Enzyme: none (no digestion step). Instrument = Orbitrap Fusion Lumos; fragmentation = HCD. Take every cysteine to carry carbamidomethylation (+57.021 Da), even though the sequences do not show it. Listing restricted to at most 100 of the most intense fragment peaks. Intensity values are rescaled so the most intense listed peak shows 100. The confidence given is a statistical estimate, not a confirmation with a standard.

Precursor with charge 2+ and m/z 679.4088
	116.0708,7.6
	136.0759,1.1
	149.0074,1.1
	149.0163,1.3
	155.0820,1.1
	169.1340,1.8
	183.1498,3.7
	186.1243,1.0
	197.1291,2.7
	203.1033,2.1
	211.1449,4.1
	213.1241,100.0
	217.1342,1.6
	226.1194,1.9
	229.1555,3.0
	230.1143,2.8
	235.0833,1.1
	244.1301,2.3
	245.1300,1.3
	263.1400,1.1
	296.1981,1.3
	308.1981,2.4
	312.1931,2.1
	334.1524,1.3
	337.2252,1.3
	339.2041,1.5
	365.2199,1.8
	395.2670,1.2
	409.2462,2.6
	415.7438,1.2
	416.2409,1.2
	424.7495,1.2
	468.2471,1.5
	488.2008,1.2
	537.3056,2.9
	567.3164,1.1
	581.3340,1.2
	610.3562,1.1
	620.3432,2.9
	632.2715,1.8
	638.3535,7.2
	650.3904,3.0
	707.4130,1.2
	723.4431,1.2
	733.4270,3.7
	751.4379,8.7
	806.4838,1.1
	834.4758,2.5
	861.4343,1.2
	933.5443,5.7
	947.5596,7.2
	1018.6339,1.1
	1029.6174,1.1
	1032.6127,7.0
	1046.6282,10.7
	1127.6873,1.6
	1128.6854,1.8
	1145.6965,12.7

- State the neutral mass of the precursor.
  1356.803 Da, which is the difference m/z − 1.00728 multiplied by 2.

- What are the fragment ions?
  116.0708 [y1], 169.1340 [PV-CO internal], 183.1498 [a2], 197.1291 [PV internal], 211.1449 [b2], 213.1241 [y2], 230.1143 [TQ internal], 296.1981 [PVV internal], 308.1981 [b3], 312.1931 [y3], 395.2670 [PVVV internal], 409.2462 [PPLT internal], 537.3056 [PPLTQ internal], 638.3535 [PPLTQT internal], 650.3904 [b6], 723.4431 [a7], 733.4270 [b7-H2O], 751.4379 [b7], 947.5596 [b9], 1018.6339 [a10], 1032.6127 [y10-H2O], 1046.6282 [b10], 1127.6873 [b11-H2O], 1128.6854 [b11-H2O isotope], 1145.6965 [b11]

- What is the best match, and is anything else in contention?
  - IPPLTQTPVVVPP, probability 0.99

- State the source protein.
  Beta-casein (CSN2, P02666, Bos taurus), residues 89 to 101.